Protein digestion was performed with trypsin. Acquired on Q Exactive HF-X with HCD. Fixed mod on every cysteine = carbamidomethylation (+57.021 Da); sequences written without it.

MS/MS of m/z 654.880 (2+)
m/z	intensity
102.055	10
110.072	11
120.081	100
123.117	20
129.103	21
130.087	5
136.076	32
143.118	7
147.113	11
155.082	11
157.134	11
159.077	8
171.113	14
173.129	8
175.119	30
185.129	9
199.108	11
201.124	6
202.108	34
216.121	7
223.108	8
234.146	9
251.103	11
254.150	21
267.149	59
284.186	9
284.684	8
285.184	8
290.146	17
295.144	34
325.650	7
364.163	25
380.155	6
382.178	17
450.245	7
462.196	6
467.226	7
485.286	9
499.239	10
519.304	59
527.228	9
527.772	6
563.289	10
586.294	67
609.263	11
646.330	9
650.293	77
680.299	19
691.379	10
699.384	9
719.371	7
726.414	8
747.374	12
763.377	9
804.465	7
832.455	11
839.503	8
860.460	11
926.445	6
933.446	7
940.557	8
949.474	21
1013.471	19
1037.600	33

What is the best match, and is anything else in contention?
ASIPTIEHLLSK (near certain)

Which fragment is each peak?
147.113,y1
234.146,y2
726.414,y6
839.503,y7
940.557,y8
1037.600,y9
519.304,y9^2+
159.077,b2
129.103,y1-H2O
130.087,y1-NH3
254.150,b3-H2O
102.055,imm(E)
110.072,imm(H)

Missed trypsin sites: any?
No.

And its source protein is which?
Phosphoglycerate kinase (Esi_0151_0005, D8LFP9), residues 86 to 97.

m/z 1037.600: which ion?
Assignment for m/z 1037.600: y9, i.e. the last 9 residues (PTIEHLLSK), charge 1+.

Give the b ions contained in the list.
b2.